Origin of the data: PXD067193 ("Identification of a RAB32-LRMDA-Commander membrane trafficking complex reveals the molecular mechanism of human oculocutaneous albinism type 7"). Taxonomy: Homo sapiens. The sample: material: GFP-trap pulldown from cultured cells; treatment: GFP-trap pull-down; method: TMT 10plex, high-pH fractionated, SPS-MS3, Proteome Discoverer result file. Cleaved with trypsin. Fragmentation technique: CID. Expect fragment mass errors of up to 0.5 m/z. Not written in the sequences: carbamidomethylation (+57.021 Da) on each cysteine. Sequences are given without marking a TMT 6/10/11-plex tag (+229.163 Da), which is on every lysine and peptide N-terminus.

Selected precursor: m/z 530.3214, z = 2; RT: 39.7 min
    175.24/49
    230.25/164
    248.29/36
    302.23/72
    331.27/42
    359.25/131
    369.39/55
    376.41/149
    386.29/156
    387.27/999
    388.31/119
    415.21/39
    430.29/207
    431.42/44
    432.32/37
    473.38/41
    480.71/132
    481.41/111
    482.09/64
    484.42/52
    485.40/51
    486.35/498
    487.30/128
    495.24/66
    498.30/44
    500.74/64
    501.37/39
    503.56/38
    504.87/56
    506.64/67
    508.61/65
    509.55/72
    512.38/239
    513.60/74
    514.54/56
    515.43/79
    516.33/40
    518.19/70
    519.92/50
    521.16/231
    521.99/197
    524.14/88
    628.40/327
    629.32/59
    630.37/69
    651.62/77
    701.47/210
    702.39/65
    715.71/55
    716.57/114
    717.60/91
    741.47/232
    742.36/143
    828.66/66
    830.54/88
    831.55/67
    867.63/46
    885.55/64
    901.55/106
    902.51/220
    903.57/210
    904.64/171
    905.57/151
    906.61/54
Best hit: EALSAALR (uncertain, 45%) / ETIQALR (outside chance, 15%) / EQTLALR (outside chance, 10%) / RRSQAGR (outside chance, 5%)
Precursor neutral mass: 1058.628 Da
What each peak is (best match):
* 175.24 = y1 +R
* 885.55 = b7
* 867.63 = b7-H2O
* 331.27 = a1
* 515.43 = a3
* 359.25 = b1 or y3
* 430.29 = b2 or y4
* 701.47 = y7 or b5
* 521.16 = prec-H2O++